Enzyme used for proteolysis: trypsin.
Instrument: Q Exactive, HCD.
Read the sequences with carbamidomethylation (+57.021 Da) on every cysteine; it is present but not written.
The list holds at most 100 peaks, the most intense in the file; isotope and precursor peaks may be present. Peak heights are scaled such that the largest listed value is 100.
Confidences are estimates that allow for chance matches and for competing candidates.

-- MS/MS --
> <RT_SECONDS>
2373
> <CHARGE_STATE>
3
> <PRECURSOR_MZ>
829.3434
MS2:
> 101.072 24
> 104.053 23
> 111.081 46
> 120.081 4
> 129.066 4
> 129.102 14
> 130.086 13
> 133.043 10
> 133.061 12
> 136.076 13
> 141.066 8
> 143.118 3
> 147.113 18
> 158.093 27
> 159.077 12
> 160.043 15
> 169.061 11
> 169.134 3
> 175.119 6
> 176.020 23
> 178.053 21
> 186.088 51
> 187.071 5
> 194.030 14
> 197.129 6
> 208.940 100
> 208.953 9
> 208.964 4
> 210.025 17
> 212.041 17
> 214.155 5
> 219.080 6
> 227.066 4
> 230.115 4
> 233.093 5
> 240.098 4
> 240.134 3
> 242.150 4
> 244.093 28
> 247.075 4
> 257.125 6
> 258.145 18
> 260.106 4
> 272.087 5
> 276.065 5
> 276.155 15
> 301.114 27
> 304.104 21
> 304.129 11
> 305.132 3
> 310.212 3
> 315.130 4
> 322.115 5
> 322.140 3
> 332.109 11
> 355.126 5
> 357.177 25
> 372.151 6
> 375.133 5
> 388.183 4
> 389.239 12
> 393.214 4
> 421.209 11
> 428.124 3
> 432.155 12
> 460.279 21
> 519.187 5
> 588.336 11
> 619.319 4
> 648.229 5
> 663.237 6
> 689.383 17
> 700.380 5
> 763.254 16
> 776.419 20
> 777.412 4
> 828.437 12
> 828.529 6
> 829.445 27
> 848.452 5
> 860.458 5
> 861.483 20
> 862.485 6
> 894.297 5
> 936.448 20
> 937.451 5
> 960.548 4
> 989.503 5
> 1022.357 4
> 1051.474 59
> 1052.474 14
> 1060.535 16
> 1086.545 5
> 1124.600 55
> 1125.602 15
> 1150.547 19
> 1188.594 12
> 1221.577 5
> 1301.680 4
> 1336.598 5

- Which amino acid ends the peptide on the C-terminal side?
  Lysine, written K.

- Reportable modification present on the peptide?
  No, none to report.

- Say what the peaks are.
  147.113: y1 +K; 276.155: y2 +E; 389.239: y3 +L; 460.279: y4 +A; 588.336: y5 +Q; 689.383: y6 +T; 776.419: y7 +S; 936.448: y8 +C; 1051.474: y9 +D; 1150.547: y10 +V; 1221.577: y11 +A; 1336.598: y12 +D; 186.088: b2 +NA; 301.114: b3 +D; 432.155: b4 +M; 519.187: b5 +S; 648.229: b6 +E; 763.254: b7 +D; 894.297: b8 +M; 1022.357: b9 +Q; 129.102: y1-18; 130.086: y1-17; 258.145: y2-18; 169.061: b2-17; 158.093: a2; 315.130: QDA internal; 332.109: SED internal; 372.151: QQD internal; 375.133: DMQ internal; 388.183: STQA internal; 101.072: imm Q; 104.053: imm M; 133.043: imm C(cam); 937.451: y8 iso1; 1052.474: y9 iso1

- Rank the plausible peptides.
  - NADMSEDMQQDAVDCSTQALEK - confident, 99%